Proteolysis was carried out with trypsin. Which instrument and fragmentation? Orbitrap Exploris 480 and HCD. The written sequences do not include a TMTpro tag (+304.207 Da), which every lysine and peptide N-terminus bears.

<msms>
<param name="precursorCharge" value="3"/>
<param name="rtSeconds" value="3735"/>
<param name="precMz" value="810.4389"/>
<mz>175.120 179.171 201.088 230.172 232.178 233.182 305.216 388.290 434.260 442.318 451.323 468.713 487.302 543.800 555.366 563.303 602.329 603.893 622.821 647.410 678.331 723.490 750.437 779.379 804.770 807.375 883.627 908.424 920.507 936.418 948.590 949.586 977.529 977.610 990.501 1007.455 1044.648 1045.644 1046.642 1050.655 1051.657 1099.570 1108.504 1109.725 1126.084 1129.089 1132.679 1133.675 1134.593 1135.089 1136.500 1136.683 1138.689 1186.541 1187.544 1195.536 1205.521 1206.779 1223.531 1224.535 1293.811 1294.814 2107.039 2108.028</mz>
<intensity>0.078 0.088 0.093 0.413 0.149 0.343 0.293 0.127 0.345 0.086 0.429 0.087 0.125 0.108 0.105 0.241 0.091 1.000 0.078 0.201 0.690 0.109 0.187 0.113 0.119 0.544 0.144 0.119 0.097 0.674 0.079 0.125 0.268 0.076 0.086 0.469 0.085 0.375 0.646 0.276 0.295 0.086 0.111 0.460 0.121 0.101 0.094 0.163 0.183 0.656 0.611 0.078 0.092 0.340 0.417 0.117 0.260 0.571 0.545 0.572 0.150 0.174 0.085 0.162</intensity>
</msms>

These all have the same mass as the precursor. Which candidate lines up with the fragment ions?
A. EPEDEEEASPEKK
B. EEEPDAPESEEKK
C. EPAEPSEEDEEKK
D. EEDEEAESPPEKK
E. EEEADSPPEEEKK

D, i.e. EEDEEAESPPEKK.

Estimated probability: 99%
Fragment matches: 451.323 -> y1 | 883.627 -> y2 | 442.318 -> y2^2+ | 1109.725 -> y4 | 555.366 -> y4^2+ | 1206.779 -> y5 | 603.893 -> y5^2+ | 1293.811 -> y6 | 647.410 -> y6^2+ | 434.260 -> b1 | 563.303 -> b2 | 678.331 -> b3 | 807.375 -> b4 | 936.418 -> b5 | 1007.455 -> b6 | 1136.500 -> b7 | 1223.531 -> b8 | 1205.521 -> b8-18 | 779.379 -> a4 | 908.424 -> a5 | 1108.504 -> a7 | 1195.536 -> a8 | 804.770 -> parent-17^3+ | 201.088 -> EA internal | 305.216 -> tag ion | 1224.535 -> b8 M+1 | 1294.814 -> y6 M+1